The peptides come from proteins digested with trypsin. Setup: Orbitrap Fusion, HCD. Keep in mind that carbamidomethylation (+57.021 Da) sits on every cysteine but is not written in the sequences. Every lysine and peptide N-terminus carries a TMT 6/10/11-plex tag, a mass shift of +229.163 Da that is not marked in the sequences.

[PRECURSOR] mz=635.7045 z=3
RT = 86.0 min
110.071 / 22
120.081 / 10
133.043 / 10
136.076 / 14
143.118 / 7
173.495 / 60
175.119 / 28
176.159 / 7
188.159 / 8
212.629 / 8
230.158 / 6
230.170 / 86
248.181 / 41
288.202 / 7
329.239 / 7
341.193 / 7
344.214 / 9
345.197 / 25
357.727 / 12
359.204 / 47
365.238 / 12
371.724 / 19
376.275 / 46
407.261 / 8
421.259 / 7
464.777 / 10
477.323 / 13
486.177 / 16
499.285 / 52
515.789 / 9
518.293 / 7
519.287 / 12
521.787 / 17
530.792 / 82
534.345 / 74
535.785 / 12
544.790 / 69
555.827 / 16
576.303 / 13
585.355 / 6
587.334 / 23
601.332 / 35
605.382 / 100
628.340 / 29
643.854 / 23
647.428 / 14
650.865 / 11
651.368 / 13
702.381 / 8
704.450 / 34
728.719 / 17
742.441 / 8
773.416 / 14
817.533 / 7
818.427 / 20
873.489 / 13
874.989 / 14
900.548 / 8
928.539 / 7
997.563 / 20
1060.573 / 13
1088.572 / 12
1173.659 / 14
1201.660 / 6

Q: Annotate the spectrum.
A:
imm C(cam) 133.043
y2-H2O++ 230.158
tag ion 230.170
y5-NH3++ 344.214
b5++ 371.724
y1+ 376.275
b6++ 421.259
b7++ 464.777
y2+ 477.323
y3+ 534.345
b8-H2O++ 535.785
b8++ 544.790
b9++ 601.332
y4+ 605.382
b10++ 650.865
b10++ iso1 651.368
y5+ 704.450
b5+ 742.441
y6+ 817.533
a7+ 900.548
b7+ 928.539
a8+ 1060.573
b8+ 1088.572
a9+ 1173.659
b9+ 1201.660

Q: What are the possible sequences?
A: RLGGEVSCLVAGTK (99%)

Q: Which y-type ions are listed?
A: y1, y2, y3, y4, y5 and y6.

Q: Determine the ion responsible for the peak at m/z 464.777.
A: The ion b7++ gives the peak at m/z 464.777; it corresponds to the first 7 residues (RLGGEVS), charge 2+.

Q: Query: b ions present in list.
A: b5, b6, b7, b8, b9 and b10.

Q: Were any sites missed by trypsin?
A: 1 left uncut: after R1.